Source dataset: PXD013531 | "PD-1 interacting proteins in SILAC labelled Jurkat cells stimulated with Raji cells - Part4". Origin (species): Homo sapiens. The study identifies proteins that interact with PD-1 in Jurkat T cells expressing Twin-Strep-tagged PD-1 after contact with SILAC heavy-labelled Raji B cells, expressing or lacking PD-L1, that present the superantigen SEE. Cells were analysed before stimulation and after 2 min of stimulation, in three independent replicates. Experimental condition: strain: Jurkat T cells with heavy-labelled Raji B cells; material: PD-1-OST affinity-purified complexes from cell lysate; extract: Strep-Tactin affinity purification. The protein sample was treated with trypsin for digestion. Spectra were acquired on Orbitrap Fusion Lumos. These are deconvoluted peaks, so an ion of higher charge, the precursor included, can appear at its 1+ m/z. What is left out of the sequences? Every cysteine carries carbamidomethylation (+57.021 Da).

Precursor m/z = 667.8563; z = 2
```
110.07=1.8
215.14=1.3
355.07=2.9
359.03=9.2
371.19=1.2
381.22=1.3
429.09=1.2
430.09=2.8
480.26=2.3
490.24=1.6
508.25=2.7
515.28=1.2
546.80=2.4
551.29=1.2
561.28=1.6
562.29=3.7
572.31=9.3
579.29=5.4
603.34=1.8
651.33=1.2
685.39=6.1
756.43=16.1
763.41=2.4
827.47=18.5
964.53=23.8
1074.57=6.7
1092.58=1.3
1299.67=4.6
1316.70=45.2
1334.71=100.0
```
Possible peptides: {"ELQHAALGGTATR[+10.0083]": "99%"}
Formula: C49[13C]6H93N15[15N]4O19
Monoisotopic mass: 1333.6978 Da
Explained intensity: 74%
Cleavages seen: 8 of 12
Protein match: Secretory carrier-associated membrane protein 3 (SCAMP3, O14828)
Location: 119-131
Neutral mass: 1333.698 Da
Order taken from the database: G9-R13
Ions assigned: y5 at 515.28; y6 at 572.31; y7 at 685.39; y8 at 756.43; y9 at 827.47; y10 at 964.53; y11 at 1092.58; y11^2 at 546.80; y12^2 at 603.34; b3 at 371.19; b4 at 508.25; b5 at 579.29; b7 at 763.41; y11-H2O at 1074.57; b4-H2O at 490.24; b5-H2O at 561.28; a2 at 215.14; a4 at 480.26; a5 at 551.29; p at 1334.71; imm. H at 110.07